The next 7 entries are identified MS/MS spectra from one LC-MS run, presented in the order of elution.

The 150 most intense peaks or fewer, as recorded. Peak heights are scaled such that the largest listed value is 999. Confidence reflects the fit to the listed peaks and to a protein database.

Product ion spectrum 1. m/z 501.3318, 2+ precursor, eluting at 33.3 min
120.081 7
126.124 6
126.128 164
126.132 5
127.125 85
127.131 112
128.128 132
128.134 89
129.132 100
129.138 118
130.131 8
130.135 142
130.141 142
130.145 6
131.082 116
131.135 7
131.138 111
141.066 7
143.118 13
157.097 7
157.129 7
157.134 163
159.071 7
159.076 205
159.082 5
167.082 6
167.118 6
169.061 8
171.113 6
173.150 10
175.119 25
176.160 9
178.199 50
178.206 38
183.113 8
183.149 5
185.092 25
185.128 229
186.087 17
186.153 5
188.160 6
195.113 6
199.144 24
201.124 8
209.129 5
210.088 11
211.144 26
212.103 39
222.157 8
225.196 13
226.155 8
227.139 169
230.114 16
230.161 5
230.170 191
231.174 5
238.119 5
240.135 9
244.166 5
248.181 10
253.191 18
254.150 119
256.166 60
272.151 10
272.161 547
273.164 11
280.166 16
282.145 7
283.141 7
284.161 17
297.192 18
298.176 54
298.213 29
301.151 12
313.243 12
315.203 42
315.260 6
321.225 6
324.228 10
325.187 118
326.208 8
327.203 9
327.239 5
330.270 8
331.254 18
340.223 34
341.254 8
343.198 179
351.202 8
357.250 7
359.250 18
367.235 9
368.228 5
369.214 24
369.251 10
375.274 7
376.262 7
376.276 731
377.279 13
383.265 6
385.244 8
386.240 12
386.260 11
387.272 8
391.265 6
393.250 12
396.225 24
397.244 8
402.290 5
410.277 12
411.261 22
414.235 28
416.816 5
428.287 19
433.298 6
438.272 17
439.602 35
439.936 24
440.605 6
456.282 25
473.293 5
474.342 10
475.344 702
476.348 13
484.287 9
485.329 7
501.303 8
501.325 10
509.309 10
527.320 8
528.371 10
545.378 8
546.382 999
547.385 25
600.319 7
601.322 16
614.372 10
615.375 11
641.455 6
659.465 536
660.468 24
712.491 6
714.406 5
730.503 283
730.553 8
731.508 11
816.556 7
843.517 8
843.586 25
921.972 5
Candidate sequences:
#1 SALALAVK(tmt), confident
Backbone bonds with an ion: 6 of 7; Precursor neutral mass: 1000.649 Da
Labelled peaks: 546.38: y3, 376.28: y1, 475.34: y2, 272.16: b3, 659.47: y4, 730.50: y5, 185.13: int. AL, 159.08: b2, 230.17: tag ion, 343.20: b4, 126.13: reporter ion, 157.13: int. AL-CO, 130.14: reporter ion, 130.14: reporter ion, 128.13: reporter ion, 254.15: b3-H2O, 129.14: reporter ion, 325.19: b4-H2O, 127.13: reporter ion, 131.14: reporter ion, 129.13: reporter ion, 128.13: reporter ion, 127.13: reporter ion, 256.17: int. ALA, 315.20: a4, 298.21: int. LAL, 456.28: b5, 547.39: y3 iso1, 843.59: y6, 660.47: y4 iso1, 428.29: a5, 359.25: y1-NH3, 438.27: b5-H2O, 377.28: y1 iso1, 143.12: int. AV-CO, 476.35: y2 iso1, 731.51: y5 iso1, 273.16: b3 iso1, 369.25: int. ALAL, 528.37: y3-H2O, 509.31: b6-H2O, 527.32: b6, 130.13: reporter ion, 141.07: b2-H2O, 131.14: reporter ion, 641.46: y4-H2O, 130.15: reporter ion, 126.12: reporter ion, 171.11: int. AV, 244.17: a3, 126.13: reporter ion, 231.17: tag ion iso1

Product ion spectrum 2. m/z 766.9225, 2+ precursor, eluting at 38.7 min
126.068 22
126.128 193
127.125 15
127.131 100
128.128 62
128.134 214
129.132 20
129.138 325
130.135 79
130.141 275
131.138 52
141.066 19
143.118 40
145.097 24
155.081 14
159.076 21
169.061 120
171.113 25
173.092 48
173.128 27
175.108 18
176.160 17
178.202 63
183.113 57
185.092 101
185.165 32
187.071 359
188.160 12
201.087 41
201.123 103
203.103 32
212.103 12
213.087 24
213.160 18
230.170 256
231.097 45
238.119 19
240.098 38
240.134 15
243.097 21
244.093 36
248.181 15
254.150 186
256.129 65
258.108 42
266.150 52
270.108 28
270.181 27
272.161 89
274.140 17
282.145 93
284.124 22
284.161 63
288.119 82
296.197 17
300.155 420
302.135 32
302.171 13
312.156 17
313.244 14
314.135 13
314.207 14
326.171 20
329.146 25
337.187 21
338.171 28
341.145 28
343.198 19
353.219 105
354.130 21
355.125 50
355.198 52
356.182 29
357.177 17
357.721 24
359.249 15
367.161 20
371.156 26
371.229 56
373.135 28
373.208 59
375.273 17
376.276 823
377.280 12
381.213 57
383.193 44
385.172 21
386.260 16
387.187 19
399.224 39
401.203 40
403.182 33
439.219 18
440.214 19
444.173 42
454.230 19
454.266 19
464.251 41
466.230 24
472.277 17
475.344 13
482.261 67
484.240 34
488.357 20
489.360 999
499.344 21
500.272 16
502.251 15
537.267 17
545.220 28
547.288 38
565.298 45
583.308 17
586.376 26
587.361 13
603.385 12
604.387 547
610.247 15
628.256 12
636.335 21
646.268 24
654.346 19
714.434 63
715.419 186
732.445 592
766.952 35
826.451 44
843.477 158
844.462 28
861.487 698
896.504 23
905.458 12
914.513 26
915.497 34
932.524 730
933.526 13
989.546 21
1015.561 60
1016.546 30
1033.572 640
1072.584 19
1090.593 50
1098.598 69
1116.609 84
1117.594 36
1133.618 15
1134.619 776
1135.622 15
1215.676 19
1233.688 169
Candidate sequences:
#1 EGIVTTAEQDIK(tmt), confident
Backbone bonds with an ion: 10 of 11; Precursor neutral mass: 1531.830 Da
Labelled peaks: 489.36: y2, 376.28: y1, 1134.62: y8, 932.52: y6, 861.49: y5, 1033.57: y7, 732.45: y4, 604.39: y3, 300.16: b3, 187.07: b2, 129.14: reporter ion, 130.14: reporter ion, 230.17: tag ion, 128.13: reporter ion, 126.13: reporter ion, 715.42: y4-NH3, 1233.69: y9, 843.48: y5-H2O, 169.06: b2-H2O, 201.12: int. VT, 185.09: int. TT-H2O, 127.13: reporter ion, 282.15: b3-H2O, 272.16: a3, 1116.61: y8-H2O, 130.14: reporter ion, 482.26: b5-H2O, 256.13: int. TTA-H2O, 284.16: int. VTT-H2O, 714.43: y4-H2O, 128.13: reporter ion, 1015.56: y7-H2O, 373.21: int. VTTA, 381.21: b4-H2O, 183.11: int. VT-H2O, 371.23: a4, 131.14: reporter ion, 355.13: int. EQD-H2O, 173.09: int. TA, 444.17: int. AEQD, 258.11: int. EQ, 201.09: int. AE, 143.12: int. GI-CO, 399.22: b4, 240.10: int. EQ-H2O, 1117.59: y8-NH3, 244.09: int. QD, 915.50: y6-NH3, 403.18: int. TTAE, 185.17: int. IV-CO, 302.14: int. TAE, 203.10: int. TT, 1016.55: y7-NH3, 844.46: y5-NH3, 373.14: int. EQD, 270.18: int. GIV, 173.13: int. VT-CO, 586.38: y3-H2O, 914.51: y6-H2O, 171.11: int. GI, 329.15: int. AEQ, 145.10: int. TA-CO, 284.12: int. TAE-H2O, 159.08: a2, 129.13: reporter ion, 654.35: b7-H2O, 1215.68: y9-H2O, 213.16: int. IV, 175.11: int. TT-CO, 472.28: a5, 583.31: b6-H2O, 357.18: int. QDI, 296.20: int. IVT-H2O, 274.14: int. TTA, 500.27: b5, 359.25: y1-NH3, 1135.62: y8 iso1, 127.13: reporter ion, 155.08: int. TA-H2O, 314.21: int. IVT, 933.53: y6 iso1, 587.36: y3-NH3, 302.17: int. VTT, 377.28: y1 iso1

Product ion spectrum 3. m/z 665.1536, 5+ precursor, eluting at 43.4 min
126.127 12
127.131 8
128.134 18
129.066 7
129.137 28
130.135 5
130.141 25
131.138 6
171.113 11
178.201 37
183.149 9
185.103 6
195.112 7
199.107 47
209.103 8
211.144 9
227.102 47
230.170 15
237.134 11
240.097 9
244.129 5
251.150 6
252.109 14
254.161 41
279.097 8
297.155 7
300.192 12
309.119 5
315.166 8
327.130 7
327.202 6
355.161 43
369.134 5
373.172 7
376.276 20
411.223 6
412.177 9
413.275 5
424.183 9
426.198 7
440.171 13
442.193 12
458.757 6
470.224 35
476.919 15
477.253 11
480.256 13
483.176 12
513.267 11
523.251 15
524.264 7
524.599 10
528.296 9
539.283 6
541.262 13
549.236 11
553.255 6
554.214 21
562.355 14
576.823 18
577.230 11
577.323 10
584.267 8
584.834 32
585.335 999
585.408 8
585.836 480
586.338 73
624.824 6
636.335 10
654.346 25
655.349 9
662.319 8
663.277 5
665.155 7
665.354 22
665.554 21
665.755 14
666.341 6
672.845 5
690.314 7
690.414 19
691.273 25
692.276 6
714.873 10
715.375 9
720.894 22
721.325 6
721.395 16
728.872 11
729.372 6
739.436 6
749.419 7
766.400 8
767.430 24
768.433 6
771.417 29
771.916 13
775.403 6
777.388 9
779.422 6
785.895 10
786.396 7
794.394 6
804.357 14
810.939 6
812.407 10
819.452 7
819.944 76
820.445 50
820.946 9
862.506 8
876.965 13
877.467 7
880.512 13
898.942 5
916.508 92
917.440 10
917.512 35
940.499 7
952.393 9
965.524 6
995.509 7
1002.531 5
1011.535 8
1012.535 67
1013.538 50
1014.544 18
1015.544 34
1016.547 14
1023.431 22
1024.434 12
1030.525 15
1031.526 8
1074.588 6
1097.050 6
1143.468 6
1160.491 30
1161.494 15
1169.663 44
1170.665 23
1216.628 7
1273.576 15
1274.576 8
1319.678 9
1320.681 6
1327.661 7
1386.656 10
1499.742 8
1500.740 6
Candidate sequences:
#1 IPEQSVLLLHAC(cam)AHNPTGVDPRPEQWK(tmt), fairly confident
Backbone bonds with an ion: 14 of 26; Precursor neutral mass: 3320.732 Da
Labelled peaks: 585.34: y7++, 585.84: y7++ iso1, 916.51: y5, 819.94: y12++, 586.34: y7++ iso2, 820.45: y12++ iso1, 199.11: int. PT, 227.10: int. PE, 1169.66: y7, 355.16: int. PEQ, 254.16: int. PR, 470.22: int. PTGVD, 917.51: y5 iso1, 771.42: y11++, 129.14: reporter ion, 130.14: reporter ion, 654.35: b6, 767.43: b7, 1170.67: y7 iso1, 665.35: parent^5 iso1, 720.89: y10++, 665.55: parent^5 iso2, 376.28: y1, 690.41: y3, 128.13: reporter ion, 576.82: y7-NH3++, 721.40: y10++ iso1, 230.17: tag ion, 562.36: y2, 252.11: int. HN, 665.76: parent^5 iso3, 771.92: y11++ iso1, 541.26: int. PEQSV, 440.17: int. HAC(cam)A, 880.51: b8, 480.26: int. PRPE, 876.97: y13++, 483.18: int. C(cam)AHN, 442.19: int. PEQS, 300.19: int. SVL, 126.13: reporter ion, 171.11: int. PT-CO, 577.32: y7-NH3++ iso1, 636.34: b6-H2O, 528.30: y6-NH3++, 820.95: y12++ iso2, 211.14: b2, 655.35: b6 iso1, 183.15: a2, 127.13: reporter ion, 209.10: int. HA, 315.17: int. QSV, 862.51: b8-H2O, 297.16: int. QSV-H2O, 819.45: y4, 749.42: b7-H2O, 665.16: parent^5, 877.47: y13++ iso1, 373.17: int. TGVD, 768.43: b7 iso1, 794.39: int. PRPEQW, 739.44: a7, 810.94: y12-H2O++, 458.76: y5++, 131.14: reporter ion, 251.15: int. LH, 130.14: reporter ion, 369.13: int. HAC(cam), 413.28: int. SVLL

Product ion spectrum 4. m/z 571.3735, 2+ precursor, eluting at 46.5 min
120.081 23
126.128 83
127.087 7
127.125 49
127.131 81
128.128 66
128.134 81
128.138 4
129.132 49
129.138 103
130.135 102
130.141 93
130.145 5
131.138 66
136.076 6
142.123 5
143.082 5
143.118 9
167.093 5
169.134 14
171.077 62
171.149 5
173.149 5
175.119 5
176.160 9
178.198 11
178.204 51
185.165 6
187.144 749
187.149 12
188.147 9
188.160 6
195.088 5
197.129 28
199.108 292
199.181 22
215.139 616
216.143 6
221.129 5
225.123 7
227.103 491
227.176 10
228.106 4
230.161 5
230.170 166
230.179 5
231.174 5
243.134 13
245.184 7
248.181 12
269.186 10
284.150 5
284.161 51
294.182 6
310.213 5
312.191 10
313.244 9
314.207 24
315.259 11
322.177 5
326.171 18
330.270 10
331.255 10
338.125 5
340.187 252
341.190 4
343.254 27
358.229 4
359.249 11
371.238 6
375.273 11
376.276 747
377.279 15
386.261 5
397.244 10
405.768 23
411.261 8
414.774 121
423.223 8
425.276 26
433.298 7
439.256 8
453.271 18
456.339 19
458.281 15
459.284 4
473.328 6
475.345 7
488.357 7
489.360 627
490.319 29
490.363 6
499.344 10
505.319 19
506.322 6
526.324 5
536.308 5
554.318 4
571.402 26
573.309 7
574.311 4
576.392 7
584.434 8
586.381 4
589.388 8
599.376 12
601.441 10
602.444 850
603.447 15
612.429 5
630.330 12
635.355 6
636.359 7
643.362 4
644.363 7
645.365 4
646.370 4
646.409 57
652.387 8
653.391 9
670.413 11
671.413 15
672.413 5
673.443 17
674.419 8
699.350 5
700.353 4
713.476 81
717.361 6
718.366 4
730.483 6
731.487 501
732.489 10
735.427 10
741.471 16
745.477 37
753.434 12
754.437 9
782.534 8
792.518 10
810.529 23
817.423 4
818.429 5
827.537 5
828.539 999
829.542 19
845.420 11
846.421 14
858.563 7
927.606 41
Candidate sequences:
#1 TLVPELIK(tmt), confident
Backbone bonds with an ion: 6 of 7; Precursor neutral mass: 1140.732 Da
Labelled peaks: 828.54: y5, 602.44: y3, 187.14: a2, 376.28: y1, 489.36: y2, 215.14: b2, 731.49: y4, 227.10: int. PE, 199.11: int. PE-CO, 340.19: int. PEL, 230.17: tag ion, 414.77: y5++, 129.14: reporter ion, 130.14: reporter ion, 130.14: reporter ion, 126.13: reporter ion, 713.48: y4-H2O, 127.13: reporter ion, 128.13: reporter ion, 128.13: reporter ion, 131.14: reporter ion, 127.13: reporter ion, 129.13: reporter ion, 927.61: y6, 197.13: b2-H2O, 314.21: b3, 810.53: y5-H2O, 405.77: y5-H2O++, 199.18: int. LI-CO, 829.54: y5 iso1, 453.27: int. PELI, 326.17: int. VPE, 377.28: y1 iso1, 603.45: y3 iso1, 243.13: int. EL, 359.25: y1-NH3, 227.18: int. LI, 732.49: y4 iso1, 188.15: a2 iso1, 653.39: b6, 439.26: int. LVPE, 584.43: y3-H2O, 411.26: b4, 225.12: int. EL-H2O, 216.14: b2 iso1, 490.36: y2 iso1, 322.18: int. PEL-H2O, 231.17: tag ion iso1, 130.15: reporter ion, 310.21: int. LVP, 228.11: int. PE iso1, 341.19: int. PEL iso1, 128.14: reporter ion

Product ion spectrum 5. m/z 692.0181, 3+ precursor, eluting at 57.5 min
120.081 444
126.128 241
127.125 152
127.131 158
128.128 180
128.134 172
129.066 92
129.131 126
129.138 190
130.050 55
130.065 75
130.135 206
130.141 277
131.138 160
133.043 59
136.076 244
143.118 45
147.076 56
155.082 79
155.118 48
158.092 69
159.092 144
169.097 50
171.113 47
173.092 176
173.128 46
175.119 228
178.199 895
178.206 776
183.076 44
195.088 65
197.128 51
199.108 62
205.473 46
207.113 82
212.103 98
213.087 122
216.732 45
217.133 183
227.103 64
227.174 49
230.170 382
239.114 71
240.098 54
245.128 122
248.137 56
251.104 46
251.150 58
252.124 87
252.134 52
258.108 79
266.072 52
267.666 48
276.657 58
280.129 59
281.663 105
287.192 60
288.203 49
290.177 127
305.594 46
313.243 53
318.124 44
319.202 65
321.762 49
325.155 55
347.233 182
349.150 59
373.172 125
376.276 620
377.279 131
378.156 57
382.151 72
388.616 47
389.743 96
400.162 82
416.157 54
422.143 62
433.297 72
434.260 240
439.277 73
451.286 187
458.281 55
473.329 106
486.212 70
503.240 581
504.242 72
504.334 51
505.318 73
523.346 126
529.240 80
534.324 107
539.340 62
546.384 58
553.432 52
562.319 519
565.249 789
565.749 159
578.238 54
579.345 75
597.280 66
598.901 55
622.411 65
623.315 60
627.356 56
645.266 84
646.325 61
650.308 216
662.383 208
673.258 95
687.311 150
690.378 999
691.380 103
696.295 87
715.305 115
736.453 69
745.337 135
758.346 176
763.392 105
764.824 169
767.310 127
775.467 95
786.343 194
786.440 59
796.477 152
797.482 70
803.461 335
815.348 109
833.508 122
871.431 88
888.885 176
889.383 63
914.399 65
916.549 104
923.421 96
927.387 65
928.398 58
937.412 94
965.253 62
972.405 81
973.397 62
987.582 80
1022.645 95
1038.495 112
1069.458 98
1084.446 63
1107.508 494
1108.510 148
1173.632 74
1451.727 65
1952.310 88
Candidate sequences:
#1 (tmt)-GFQQILAGEYDHLPEQ, confident
Backbone bonds with an ion: 10 of 15; Precursor neutral mass: 2073.032 Da; Specificity: one end was not made by the enzyme
Labelled peaks: 690.38: b4, 562.32: b3, 120.08: F immonium, 230.17: tag ion, 803.46: b5, 130.14: reporter ion, 136.08: Y immonium, 126.13: reporter ion, 434.26: b2, 662.38: a4, 130.14: reporter ion, 129.14: reporter ion, 128.13: reporter ion, 128.13: reporter ion, 131.14: reporter ion, 127.13: reporter ion, 127.13: reporter ion, 129.13: reporter ion, 373.17: y3, 534.32: a3, 916.55: b6, 691.38: b4 iso1, 1069.46: y9-H2O, 775.47: a5, 129.07: y1-H2O, 529.24: int. YDHL, 987.58: b7, 258.11: y2-H2O, 1451.73: b11, 287.19: b1, 623.32: y5, 786.44: b5-NH3, 147.08: y1, 416.16: int. YDH

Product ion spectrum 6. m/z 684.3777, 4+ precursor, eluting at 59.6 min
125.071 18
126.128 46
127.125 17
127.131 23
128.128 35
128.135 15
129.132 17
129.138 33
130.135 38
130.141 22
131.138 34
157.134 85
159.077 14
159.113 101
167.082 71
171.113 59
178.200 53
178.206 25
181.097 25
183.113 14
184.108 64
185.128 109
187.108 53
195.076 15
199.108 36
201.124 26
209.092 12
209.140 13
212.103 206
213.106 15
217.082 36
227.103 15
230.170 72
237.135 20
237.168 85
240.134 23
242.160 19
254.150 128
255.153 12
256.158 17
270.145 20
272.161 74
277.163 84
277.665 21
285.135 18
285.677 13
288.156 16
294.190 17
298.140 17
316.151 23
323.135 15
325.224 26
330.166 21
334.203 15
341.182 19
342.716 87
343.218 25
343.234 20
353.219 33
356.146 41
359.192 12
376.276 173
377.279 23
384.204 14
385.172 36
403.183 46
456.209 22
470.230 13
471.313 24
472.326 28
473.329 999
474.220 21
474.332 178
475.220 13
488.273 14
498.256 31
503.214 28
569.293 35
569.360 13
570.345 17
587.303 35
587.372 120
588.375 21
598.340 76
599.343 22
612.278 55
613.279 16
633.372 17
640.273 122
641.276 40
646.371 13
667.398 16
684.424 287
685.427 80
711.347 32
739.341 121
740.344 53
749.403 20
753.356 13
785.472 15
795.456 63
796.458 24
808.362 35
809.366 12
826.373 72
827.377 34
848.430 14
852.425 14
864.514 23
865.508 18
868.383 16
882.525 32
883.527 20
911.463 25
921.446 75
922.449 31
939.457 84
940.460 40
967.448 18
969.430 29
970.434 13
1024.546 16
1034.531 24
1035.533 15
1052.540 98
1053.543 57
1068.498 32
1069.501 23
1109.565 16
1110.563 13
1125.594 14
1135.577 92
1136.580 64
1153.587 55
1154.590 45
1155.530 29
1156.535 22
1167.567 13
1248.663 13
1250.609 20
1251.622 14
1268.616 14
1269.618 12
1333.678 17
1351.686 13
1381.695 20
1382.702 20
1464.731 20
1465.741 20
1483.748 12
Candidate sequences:
#1 IASVTDIPEEFHVSLLTPTPNPK(tmt), fairly confident
Backbone bonds with an ion: 9 of 22; Precursor neutral mass: 2733.482 Da
Labelled peaks: 473.33: y2, 212.10: int. PN, 474.33: y2 iso1, 376.28: y1, 254.15: b3-H2O, 640.27: int. PEEFH, 739.34: int. PEEFHV, 587.37: y3, 185.13: b2, 159.11: int. SV-CO, 342.72: y4++, 237.17: y2++, 157.13: a2, 272.16: b3, 230.17: tag ion, 184.11: int. PN-CO, 171.11: int. TP-CO, 187.11: int. SV, 740.34: int. PEEFHV iso1, 403.18: int. SVTD, 126.13: reporter ion, 356.15: int. PEE, 641.28: int. PEEFH iso1, 130.14: reporter ion, 217.08: int. TD, 199.11: int. TP, 569.29: b6-H2O, 587.30: b6, 128.13: reporter ion, 131.14: reporter ion, 353.22: b4-H2O, 129.14: reporter ion, 882.53: y6, 503.21: int. PEEF, 201.12: int. VT, 181.10: int. TP-H2O, 343.22: y4++ iso1, 864.51: y6-H2O, 377.28: y1 iso1, 127.13: reporter ion, 316.15: int. VTD, 130.14: reporter ion, 588.38: y3 iso1, 330.17: int. TDI, 270.15: int. SVT-H2O, 237.14: int. HV, 883.53: y6 iso1, 285.14: int. FH, 570.35: y3-NH3, 127.13: reporter ion, 298.14: int. VTD-H2O, 294.19: y3++, 129.13: reporter ion, 288.16: int. SVT, 667.40: y4-NH3, 785.47: y5, 227.10: int. PE, 334.20: y4-NH3++, 128.14: reporter ion, 213.11: int. PN iso1, 159.08: int. AS, 183.11: int. VT-H2O, 384.20: int. FHV, 209.14: int. HV-CO, 285.68: y3-NH3++, 569.36: y3-H2O, 359.19: int. ASVT, 255.15: b3-H2O iso1, 209.09: int. PE-H2O

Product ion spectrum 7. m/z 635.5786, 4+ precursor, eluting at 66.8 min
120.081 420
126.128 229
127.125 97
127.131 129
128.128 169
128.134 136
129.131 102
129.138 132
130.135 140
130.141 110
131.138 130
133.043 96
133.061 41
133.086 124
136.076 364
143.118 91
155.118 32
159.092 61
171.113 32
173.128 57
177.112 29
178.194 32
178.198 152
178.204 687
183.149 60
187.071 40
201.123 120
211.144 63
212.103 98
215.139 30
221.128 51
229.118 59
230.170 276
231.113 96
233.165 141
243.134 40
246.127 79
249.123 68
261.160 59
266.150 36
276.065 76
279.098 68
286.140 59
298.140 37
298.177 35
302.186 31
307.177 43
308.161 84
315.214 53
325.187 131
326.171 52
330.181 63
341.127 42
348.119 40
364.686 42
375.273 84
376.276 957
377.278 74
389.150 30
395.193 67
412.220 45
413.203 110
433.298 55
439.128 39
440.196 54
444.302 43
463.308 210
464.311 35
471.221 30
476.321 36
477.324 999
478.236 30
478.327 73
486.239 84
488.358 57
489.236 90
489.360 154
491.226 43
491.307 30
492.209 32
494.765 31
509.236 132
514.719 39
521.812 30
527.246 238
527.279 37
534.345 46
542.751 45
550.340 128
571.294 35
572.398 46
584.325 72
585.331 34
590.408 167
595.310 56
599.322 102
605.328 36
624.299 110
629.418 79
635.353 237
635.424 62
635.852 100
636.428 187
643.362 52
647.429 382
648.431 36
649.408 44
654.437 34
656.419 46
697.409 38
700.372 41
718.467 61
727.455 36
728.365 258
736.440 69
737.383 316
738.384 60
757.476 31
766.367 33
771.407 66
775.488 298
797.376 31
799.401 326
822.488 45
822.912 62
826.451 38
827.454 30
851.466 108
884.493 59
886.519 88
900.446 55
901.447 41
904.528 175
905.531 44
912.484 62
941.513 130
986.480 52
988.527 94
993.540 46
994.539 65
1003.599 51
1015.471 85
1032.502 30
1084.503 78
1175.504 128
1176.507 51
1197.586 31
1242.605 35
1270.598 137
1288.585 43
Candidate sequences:
#1 NPLSDPLYDC(cam)IFTVEGAGLTK(tmt), confident
Backbone bonds with an ion: 18 of 20; Precursor neutral mass: 2538.285 Da
Labelled peaks: 477.32: y2, 376.28: y1, 120.08: F immonium, 647.43: y4, 136.08: Y immonium, 737.38: b7, 775.49: y6, 230.17: tag ion, 527.25: b5, 126.13: reporter ion, 904.53: y7, 128.13: reporter ion, 590.41: y3, 233.17: int. IF-CO, 130.14: reporter ion, 128.13: reporter ion, 509.24: b5-H2O, 129.14: reporter ion, 325.19: b3, 131.14: reporter ion, 127.13: reporter ion, 1175.50: b10, 201.12: int. LS, 130.14: reporter ion, 624.30: b6, 413.20: int. PLSD, 129.13: reporter ion, 212.10: b2, 127.13: reporter ion, 231.11: int. FT-H2O, 133.04: C(cam) immonium, 143.12: int. GL-CO, 489.24: int. DPLY, 886.52: y7-H2O, 1015.47: b9, 308.16: b3-NH3, 629.42: y4-H2O, 276.07: int. DC(cam), 377.28: y1 iso1, 478.33: y2 iso1, 249.12: int. FT, 279.10: int. YD, 395.19: b4-NH3, 211.14: int. PL, 718.47: y5, 738.38: b7 iso1, 183.15: int. PL-CO, 286.14: int. VEG, 229.12: int. VE, 261.16: int. IF, 173.13: int. LS-CO, 900.45: b8, 315.21: y4-H2O++, 326.17: int. DPL, 221.13: int. FT-CO, 1003.60: y8, 1176.51: b10 iso1, 572.40: y3-H2O, 412.22: b4, 905.53: y7 iso1, 1288.59: b11, 307.18: b3-H2O, 901.45: b8 iso1, 187.07: int. EG, 439.13: int. YDC(cam), 648.43: y4 iso1, 298.18: int. PLS, 171.11: int. GL, 757.48: y6-H2O, 389.15: int. DC(cam)I, 215.14: int. LT

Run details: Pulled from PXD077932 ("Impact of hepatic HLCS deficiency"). Sampled organism(s): Mus musculus. Digestion protease: trypsin. Instrument used: Orbitrap Fusion Lumos. Fragmentation used: HCD.